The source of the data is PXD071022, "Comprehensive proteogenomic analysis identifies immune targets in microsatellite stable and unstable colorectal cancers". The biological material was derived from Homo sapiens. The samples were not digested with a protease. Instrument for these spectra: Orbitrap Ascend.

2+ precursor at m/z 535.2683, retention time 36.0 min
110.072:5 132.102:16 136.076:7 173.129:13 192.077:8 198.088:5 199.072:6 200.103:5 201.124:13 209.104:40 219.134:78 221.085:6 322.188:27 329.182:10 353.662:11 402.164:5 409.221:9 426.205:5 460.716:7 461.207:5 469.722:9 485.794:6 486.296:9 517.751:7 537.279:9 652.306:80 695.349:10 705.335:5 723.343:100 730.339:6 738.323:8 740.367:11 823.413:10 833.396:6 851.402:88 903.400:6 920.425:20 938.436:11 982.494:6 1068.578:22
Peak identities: 110.072 imm. H, 132.102 y1, 200.103 internal AQ, 201.124 y2-H2O, 209.104 b2, 219.134 y2, 322.188 b3, 329.182 y3-H2O, 353.662 b7-NH3^2, 402.164 internal SQDA, 409.221 b4, 426.205 b8^2, 460.716 b9-H2O^2, 461.207 b9-NH3^2, 469.722 b9^2, 537.279 b5, 652.306 b6, 695.349 a7, 705.335 b7-H2O, 723.343 b7, 730.339 y7-H2O, 833.396 b8-H2O, 851.402 b8, 920.425 b9-H2O, 938.436 b9
Call: AHISQDAQSL
ID confidence: 99%
Mods: none; Formula: C44H72N14O17; Error: +1.9 ppm; Explained intensity: 82%; Bond coverage: 8 of 9; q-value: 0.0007; Order not shown by the fragments: A1-H2